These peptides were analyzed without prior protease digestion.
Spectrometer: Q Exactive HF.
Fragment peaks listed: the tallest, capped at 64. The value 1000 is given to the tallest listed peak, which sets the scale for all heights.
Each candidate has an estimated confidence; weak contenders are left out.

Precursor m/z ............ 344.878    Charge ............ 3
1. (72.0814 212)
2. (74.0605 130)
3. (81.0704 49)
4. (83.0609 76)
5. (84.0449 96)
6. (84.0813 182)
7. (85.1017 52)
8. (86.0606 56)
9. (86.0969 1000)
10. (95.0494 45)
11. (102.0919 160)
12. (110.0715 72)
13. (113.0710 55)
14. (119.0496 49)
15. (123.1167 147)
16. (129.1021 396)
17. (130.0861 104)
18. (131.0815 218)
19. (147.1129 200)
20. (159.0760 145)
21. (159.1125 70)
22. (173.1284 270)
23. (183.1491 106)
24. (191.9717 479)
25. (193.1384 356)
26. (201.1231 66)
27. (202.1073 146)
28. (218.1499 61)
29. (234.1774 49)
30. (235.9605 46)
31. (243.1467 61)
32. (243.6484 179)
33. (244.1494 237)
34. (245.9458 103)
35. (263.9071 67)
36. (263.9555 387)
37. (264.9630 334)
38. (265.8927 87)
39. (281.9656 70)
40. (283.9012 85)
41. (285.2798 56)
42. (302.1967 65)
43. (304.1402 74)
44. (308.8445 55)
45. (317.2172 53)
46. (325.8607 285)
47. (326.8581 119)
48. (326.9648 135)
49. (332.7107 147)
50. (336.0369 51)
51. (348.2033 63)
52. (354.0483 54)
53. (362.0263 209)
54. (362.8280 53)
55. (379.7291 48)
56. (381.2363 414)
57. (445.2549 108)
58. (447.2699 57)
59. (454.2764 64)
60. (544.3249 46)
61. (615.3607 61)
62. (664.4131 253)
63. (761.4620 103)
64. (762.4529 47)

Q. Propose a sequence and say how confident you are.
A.
* ASLPPLHVAK 99%

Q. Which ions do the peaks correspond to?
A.
ion	m/z
V immonium	72.08
y1²⁺	74.06
K-NH3 immonium	84.08
L/I immonium	86.10
H immonium	110.07
y1-H2O	129.10
y1-NH3	130.09
a2	131.08
y1	147.11
b2	159.08
y3²⁺	159.11
y2-NH3	201.12
y2	218.15
y3	317.22
y6²⁺	332.71
internal-PLH	348.20
y7²⁺	381.24
internal-PPLH	445.25
internal-PLHV	447.27
y4	454.28
internal-PPLHV	544.32
internal-PPLHVA	615.36
y6	664.41
y7	761.46